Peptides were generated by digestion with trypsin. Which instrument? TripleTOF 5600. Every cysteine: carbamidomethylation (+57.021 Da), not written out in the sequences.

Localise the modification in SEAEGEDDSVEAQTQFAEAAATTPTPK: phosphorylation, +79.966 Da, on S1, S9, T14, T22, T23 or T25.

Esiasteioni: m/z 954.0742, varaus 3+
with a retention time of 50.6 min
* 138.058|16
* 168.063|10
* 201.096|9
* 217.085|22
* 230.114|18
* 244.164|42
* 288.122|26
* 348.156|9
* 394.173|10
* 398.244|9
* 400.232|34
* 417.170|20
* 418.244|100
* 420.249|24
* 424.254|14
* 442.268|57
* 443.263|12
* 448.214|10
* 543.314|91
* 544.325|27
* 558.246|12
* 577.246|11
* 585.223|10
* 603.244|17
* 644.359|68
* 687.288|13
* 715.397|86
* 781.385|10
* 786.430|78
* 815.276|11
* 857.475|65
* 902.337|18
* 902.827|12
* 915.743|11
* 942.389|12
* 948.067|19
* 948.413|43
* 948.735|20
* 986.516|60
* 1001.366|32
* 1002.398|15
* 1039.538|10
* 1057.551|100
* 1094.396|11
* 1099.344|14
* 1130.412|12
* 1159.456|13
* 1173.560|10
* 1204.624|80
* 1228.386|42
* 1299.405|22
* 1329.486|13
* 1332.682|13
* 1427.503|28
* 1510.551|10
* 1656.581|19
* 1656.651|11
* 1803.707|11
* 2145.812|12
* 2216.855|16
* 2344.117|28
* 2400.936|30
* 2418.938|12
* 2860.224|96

b11+ at 1228.386, b12+ at 1299.405 and b13+ at 1427.503 will fit S9 but will not fit T14. b2+ at 217.085 and b3+ at 288.122 can be explained by S9 but not by S1. The signal assigned to y7+ at 715.397, y11+ at 1057.551 and y12+ at 1204.624 is compatible with S9 and not with T22. The modification resides on S9; written in full, SEAEGEDDS[Phospho]VEAQTQFAEAAATTPTPK.

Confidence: good
Alternative assignments: S[Phospho]EAEGEDDSVEAQTQFAEAAATTPTPK (speculative)
Explained peaks (top candidate): 1057.551 (y11+), 543.314 (y5+), 715.397 (y7+), 1204.624 (y12+), 786.430 (y8+), 644.359 (y6+), 857.475 (y9+), 986.516 (y10+), 442.268 (y4+), 948.413 (prec-NH3+++), 1228.386 (b11+), 244.164 (y2+), 1001.366 (b10-H3PO4+), 2400.936 (b23-H2O+), 1427.503 (b13+), 288.122 (b3+), 1299.405 (b12+), 217.085 (b2+), 1656.581 (b15+), 948.067 (prec-H2O+++), 230.114 (QT internal), 2216.855 (b21+), 1099.344 (b10+), 424.254 (y4-H2O+), 1329.486 (b13-H3PO4+), 1332.682 (y13+), 1130.412 (b11-H3PO4+), 2145.812 (b20+), 2418.938 (b23+), 815.276 (b8-H2O+), 781.385 (y15++), 1039.538 (y11-H2O+), 1173.560 (y23-H3PO4++), 585.223 (b6-H2O+), 348.156 (FAE internal)